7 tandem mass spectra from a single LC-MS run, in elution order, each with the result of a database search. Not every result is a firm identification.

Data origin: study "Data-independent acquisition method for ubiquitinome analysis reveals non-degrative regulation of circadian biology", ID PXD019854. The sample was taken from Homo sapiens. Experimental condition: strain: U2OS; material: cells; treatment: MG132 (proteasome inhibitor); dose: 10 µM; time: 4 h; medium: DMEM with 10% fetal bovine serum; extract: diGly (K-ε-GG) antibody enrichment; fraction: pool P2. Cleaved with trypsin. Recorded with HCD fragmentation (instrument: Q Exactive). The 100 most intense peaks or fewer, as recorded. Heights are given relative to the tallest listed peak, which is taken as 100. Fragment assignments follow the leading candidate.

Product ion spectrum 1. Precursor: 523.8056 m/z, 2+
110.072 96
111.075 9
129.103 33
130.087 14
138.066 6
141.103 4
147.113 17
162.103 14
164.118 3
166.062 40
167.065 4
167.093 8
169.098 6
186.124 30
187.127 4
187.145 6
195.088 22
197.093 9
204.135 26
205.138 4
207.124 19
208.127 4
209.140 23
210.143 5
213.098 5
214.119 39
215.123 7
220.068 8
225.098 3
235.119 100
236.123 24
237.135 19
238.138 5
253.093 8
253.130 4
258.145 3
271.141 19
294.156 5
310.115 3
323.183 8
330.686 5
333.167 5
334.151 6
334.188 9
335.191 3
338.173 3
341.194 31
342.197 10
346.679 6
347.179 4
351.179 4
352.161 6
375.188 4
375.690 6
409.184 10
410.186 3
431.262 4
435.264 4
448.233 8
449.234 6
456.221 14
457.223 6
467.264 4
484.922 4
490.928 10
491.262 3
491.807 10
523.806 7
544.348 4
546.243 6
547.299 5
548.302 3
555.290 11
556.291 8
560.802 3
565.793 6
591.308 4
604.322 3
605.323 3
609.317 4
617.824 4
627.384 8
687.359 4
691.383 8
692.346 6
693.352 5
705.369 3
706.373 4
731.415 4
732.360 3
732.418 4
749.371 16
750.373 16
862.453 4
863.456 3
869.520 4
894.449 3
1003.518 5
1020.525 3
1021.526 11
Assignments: y1+ = 147.113; y4+ = 431.262; y5+ = 544.348; y6+ = 691.383; y7++ = 467.264; y1-H2O+ = 129.103; y1-NH3+ = 130.087; y6-CH4SO+ = 627.384; y7-CH4SO+ = 869.520; y7-CH4SO++ = 435.264; precursor-CH4SO++ = 491.807; precursor++ = 523.806
Proposed peptides: {"IK(+114.04)M(+15.99)LGNIK": "90%"}
PTMs: a diglycine remnant of ubiquitin on K2 and oxidation on M3 | Mass error: +1.2 ppm | Share of listed intensity explained: 11% | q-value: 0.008 | Protein match: Eukaryotic translation initiation factor 4 gamma 2 (EIF4G2, P78344) | Position in protein: 205-212 | Order taken from the database: G5-I7

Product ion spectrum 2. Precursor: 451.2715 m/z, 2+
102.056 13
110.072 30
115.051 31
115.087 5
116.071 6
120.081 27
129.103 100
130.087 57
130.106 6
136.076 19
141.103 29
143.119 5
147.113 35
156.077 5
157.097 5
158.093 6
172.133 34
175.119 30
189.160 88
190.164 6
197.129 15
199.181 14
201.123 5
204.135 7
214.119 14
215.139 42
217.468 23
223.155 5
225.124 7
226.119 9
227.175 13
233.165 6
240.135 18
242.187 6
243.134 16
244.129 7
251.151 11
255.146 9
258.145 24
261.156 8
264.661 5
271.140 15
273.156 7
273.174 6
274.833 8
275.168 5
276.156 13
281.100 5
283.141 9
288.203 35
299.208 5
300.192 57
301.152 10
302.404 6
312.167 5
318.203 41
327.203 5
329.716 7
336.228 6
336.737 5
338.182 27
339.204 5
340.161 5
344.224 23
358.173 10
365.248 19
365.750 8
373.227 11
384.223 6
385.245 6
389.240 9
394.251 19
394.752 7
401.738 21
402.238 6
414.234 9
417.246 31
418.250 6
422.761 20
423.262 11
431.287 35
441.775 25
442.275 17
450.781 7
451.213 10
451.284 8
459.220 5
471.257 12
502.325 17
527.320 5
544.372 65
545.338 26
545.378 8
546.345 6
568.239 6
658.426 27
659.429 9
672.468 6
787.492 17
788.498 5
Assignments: y1+ = 147.113; y5+ = 545.338; y5++ = 273.174; y6+ = 658.426; y6++ = 329.716; b2+ = 244.129; y1-H2O+ = 129.103; y1-NH3+ = 130.087; y2-H2O+ = 242.187; y5-H2O+ = 527.320; y5-NH3++ = 264.661; b2-H2O+ = 226.119; b3-H2O+ = 339.204; y1-H2O+ 13C = 130.106; y5+ 13C = 546.345; y6+ 13C = 659.429
Proposed peptides: {"KDLDGLIK": "35%", "KDILEGVK": "25%"}

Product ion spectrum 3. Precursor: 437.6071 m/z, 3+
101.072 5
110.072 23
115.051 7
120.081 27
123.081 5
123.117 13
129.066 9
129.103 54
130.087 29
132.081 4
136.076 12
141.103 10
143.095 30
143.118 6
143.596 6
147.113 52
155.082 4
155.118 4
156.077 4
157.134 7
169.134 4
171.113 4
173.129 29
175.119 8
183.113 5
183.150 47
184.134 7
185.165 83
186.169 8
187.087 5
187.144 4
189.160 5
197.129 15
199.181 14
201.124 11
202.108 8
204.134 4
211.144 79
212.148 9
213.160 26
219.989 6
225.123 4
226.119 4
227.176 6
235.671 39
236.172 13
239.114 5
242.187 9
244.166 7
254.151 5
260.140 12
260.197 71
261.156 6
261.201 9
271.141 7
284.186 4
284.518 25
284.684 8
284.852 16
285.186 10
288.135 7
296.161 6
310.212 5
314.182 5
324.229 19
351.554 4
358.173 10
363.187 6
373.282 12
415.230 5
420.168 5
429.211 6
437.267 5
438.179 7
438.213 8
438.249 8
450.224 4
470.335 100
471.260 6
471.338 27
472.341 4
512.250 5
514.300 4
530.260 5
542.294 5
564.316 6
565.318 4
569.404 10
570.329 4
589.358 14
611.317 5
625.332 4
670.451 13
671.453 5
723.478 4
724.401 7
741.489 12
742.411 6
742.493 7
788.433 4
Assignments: y1+ = 147.113; y2+ = 260.197; y3+ = 373.282; y3++ = 187.144; y4+ = 470.335; y4++ = 235.671; y5+ = 569.404; y6+ = 670.451; y7+ = 741.489; b2+ = 213.160; b4+ = 570.329; b6+ = 742.411; y1-H2O+ = 129.103; y1-NH3+ = 130.087; y2-H2O+ = 242.187; y7-H2O+ = 723.478; b6-H2O+ = 724.401; a2+ = 185.165; int. VPI = 310.212; int. PII = 324.229; int. K(+114.04)AT = 415.230; int. DK(+114.04)A = 429.211; int. LDK(+114.04) = 471.260; int. K(+114.04)ATV = 514.300; int. DK(+114.04)AT = 530.260; int. LDK(+114.04)A = 542.294; a2+ 13C = 186.169; y4++ 13C = 236.172; y2+ 13C = 261.201; y4+ 13C = 471.338; y4+ 13C2 = 472.341; y6+ 13C = 671.453; y7+ 13C = 742.493
Proposed peptides: {"VLDK(+114.04)ATVPIIK": "99%"}
PTMs: a diglycine remnant of ubiquitin on K4 | Mass error: +1.9 ppm | Share of listed intensity explained: 50% | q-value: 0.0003 | Order taken from the database: V1-L2, D3-K4

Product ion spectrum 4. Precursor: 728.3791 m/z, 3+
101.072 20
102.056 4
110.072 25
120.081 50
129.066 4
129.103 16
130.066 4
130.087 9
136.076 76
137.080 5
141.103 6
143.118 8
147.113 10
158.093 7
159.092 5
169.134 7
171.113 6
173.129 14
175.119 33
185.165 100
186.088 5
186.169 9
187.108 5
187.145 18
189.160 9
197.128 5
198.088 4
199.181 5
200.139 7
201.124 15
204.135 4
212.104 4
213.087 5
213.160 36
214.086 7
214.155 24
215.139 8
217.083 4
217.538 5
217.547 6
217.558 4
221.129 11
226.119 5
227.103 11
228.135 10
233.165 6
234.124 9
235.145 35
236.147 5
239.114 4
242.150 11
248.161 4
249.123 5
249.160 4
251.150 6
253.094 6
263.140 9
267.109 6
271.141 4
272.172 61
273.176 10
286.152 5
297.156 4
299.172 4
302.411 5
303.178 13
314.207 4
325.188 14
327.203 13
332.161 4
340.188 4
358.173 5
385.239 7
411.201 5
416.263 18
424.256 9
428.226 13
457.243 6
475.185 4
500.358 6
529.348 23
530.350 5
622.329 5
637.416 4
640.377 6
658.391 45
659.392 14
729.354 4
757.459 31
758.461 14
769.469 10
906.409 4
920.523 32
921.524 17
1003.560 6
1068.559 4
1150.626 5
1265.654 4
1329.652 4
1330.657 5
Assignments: y1+ = 175.119; y2+ = 303.178; y3+ = 416.263; y4+ = 529.348; y5+ = 658.391; y6+ = 757.459; y7+ = 920.523; y10+ = 1329.652; b2+ = 213.160; b3+ = 327.203; b5+ = 640.377; y1-NH3+ = 158.093; y2-NH3+ = 286.152; y8-CH4SO+ = 1003.560; y9-CH4SO+ = 1150.626; y10-CH4SO+ = 1265.654; a2+ = 185.165; int. NA = 186.088; int. IN-CO = 200.139; int. IQ-CO = 214.155; int. IN = 228.135; int. YV-CO = 235.145; int. IQ = 242.150; int. YV = 263.140; int. INA = 299.172; int. K(+114.04)D = 358.173; int. NAK(+114.04) = 428.226; int. K(+114.04)DV = 457.243; immonium Q = 101.072; immonium E = 102.056; immonium F = 120.081; immonium Y = 136.076; immonium Y 13C = 137.080; a2+ 13C = 186.169; int. YV-CO 13C = 236.147; y4+ 13C = 530.350; y5+ 13C = 659.392; y6+ 13C = 758.461; y7+ 13C = 921.524; y10+ 13C = 1330.657
Proposed peptides: {"VINAK(+114.04)DVDFM(+15.99)YVELIQR": "99%"}
PTMs: a diglycine remnant of ubiquitin on K5 and oxidation on M10 | Mass error: +2.9 ppm | Share of listed intensity explained: 61% | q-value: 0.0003 | Protein match: DNA-dependent protein kinase catalytic subunit (PRKDC, P78527) | Position in protein: 375-391 | Order taken from the database: V1-I2, A4-K5, D6-V7, D8-M10

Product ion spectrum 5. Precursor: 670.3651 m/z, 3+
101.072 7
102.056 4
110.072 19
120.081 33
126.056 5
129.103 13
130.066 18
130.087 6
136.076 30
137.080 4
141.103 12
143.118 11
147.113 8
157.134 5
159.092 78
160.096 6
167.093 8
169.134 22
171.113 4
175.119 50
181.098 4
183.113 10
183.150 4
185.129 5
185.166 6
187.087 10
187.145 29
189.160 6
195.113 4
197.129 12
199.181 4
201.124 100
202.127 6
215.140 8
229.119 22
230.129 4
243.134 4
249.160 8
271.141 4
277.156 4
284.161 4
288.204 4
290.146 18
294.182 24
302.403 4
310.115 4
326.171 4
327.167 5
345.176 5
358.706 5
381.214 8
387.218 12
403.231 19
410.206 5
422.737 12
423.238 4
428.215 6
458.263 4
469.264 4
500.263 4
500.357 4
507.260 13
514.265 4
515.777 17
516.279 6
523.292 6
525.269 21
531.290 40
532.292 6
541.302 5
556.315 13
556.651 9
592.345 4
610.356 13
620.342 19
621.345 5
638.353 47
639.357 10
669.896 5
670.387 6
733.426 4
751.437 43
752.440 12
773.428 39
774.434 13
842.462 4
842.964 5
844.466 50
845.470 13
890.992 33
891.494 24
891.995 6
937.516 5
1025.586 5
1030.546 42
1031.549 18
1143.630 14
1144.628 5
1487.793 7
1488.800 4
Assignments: y1+ = 175.119; y2+ = 290.146; y3+ = 403.231; y4+ = 531.290; y5+ = 773.428; y5++ = 387.218; y6+ = 844.466; y6++ = 422.737; y7+ = 1030.546; y7++ = 515.777; y8+ = 1143.630; y12+ = 1487.793; y14++ = 842.462; y15++ = 890.992; b2+ = 229.119; b3+ = 326.171; y4-NH3+ = 514.265; y7-NH3++ = 507.260; y9-NH3++ = 620.342; a2+ = 201.124; int. PV-CO = 169.134; int. PP = 195.113; int. PV = 197.129; int. PVS = 284.161; int. PPV = 294.182; int. SGSI = 345.176; int. PPVS = 381.214; int. PVSGS = 428.215; int. WAK(+114.04) = 500.263; int. PPVSGS = 525.269; int. PVSGSI = 541.302; immonium Q = 101.072; immonium W = 159.092; immonium W 13C = 160.096; a2+ 13C = 202.127; y6++ 13C = 423.238; y7++ 13C = 516.279; y4+ 13C = 532.292; y5+ 13C = 774.434; y14++ 13C = 842.964; y6+ 13C = 845.470; y15++ 13C = 891.494; y15++ 13C2 = 891.995; y7+ 13C = 1031.549; y8+ 13C = 1144.628; y12+ 13C = 1488.800
Proposed peptides: {"DLPPVSGSIIWAK(+114.04)QIDR": "99%"}
PTMs: a diglycine remnant of ubiquitin on K13 | Mass error: -0.3 ppm | Share of listed intensity explained: 62% | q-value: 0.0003 | Protein match: Cytoplasmic dynein 1 heavy chain 1 (DYNC1H1, Q14204) | Position in protein: 640-656 | Order taken from the database: D1-L2, P4-V5, S6-I9

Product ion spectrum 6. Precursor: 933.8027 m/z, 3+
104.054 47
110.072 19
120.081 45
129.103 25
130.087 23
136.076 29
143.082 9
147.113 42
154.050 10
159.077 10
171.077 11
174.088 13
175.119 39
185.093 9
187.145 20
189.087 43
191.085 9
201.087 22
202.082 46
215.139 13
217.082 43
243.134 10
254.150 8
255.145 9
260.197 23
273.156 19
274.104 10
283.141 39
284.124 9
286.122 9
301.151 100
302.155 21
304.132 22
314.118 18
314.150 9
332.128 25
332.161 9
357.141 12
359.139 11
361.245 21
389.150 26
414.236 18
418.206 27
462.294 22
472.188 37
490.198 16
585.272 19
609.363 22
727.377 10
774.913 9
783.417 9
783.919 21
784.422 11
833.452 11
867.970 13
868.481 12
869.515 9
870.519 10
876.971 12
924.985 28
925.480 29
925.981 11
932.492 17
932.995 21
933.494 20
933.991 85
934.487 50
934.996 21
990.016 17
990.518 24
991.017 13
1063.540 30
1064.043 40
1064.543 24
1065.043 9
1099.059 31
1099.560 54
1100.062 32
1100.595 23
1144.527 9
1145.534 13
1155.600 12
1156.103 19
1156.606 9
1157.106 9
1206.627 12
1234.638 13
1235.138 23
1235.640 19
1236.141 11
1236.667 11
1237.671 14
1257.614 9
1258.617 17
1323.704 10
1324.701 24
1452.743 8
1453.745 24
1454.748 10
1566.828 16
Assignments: y1+ = 175.119; y3+ = 418.206; y13++ = 867.970; y16++ = 1063.540; y17++ = 1099.059; y18++ = 1155.600; y20++ = 1234.638; b2+ = 201.087; b3+ = 332.128; b4+ = 389.150; b5+ = 490.198; b3-H2O+ = 314.118; b5-H2O+ = 472.188; b6-H2O+ = 585.272; a3+ = 304.132; immonium M = 104.054; immonium F = 120.081; immonium Y = 136.076; y16++ 13C = 1064.043; y16++ 13C2 = 1064.543; y16++ 13C3 = 1065.043; y17++ 13C = 1099.560; y17++ 13C2 = 1100.062; y18++ 13C = 1156.103; y18++ 13C2 = 1156.606; y18++ 13C3 = 1157.106; y20++ 13C = 1235.138; y20++ 13C2 = 1235.640; y20++ 13C3 = 1236.141
Proposed peptides: {"(+42.01)-ASMGTLAFDEYGRPFLIIK(+114.04)DQDR": "99%"}
PTMs: acetylation on the N-terminus and a diglycine remnant of ubiquitin on K19 | Mass error: +5.9 ppm | Share of listed intensity explained: 34% | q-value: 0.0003 | Protein match: T-complex protein 1 subunit epsilon (CCT5, P48643) | Position in protein: 2-24 | Order taken from the database: A1-S2, F8-E10, Y11-D20, Q21-D22

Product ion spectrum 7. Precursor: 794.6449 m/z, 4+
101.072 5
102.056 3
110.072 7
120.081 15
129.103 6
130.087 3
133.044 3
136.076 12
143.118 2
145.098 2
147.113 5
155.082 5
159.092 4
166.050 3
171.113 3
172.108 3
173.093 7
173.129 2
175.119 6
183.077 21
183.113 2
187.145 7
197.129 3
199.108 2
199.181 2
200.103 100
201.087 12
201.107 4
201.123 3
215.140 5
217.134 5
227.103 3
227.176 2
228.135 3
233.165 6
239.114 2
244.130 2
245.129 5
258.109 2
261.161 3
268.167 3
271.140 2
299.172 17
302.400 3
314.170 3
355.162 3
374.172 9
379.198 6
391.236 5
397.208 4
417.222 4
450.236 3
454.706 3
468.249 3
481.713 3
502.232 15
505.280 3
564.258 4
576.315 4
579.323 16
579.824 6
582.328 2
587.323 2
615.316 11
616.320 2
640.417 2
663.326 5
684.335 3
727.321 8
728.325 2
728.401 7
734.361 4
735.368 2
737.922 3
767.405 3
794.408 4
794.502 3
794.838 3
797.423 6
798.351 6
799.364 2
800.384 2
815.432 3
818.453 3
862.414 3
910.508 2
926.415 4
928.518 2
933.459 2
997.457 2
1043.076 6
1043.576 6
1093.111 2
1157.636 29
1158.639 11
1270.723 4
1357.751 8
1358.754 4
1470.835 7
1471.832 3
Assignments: y1+ = 175.119; y3+ = 417.222; y4+ = 564.258; y5+ = 727.321; y6+ = 798.351; y7+ = 926.415; y8+ = 997.457; b2+ = 201.087; b3+ = 314.170; y5-CH4SO+ = 663.326; y6-CH4SO+ = 734.361; y7-CH4SO+ = 862.414; y8-CH4SO+ = 933.459; y14-NH3++ = 800.384; b2-H2O+ = 183.077; b4-H2O+ = 397.208; b5-H2O+ = 468.249; a1+ = 102.056; a2+ = 173.093; immonium Q = 101.072; immonium H = 110.072; immonium C(cam) = 133.044; immonium Y = 136.076; y5+ 13C = 728.325; y6-CH4SO+ 13C = 735.368
Proposed peptides: {"EAITAATC(+57.02)LTEALVDHLNVGVAQAYM(+15.99)NQR": "90%"}
PTMs: carbamidomethylation on C8 and oxidation on M26 | Mass error: +2.1 ppm | Share of listed intensity explained: 22% | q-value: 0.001 | Protein match: Biogenesis of lysosome-related organelles complex 1 subunit 1 (BLOC1S1, P78537) | Position in protein: 54-82 | Order taken from the database: E1-A2, T4-V21, N27-Q28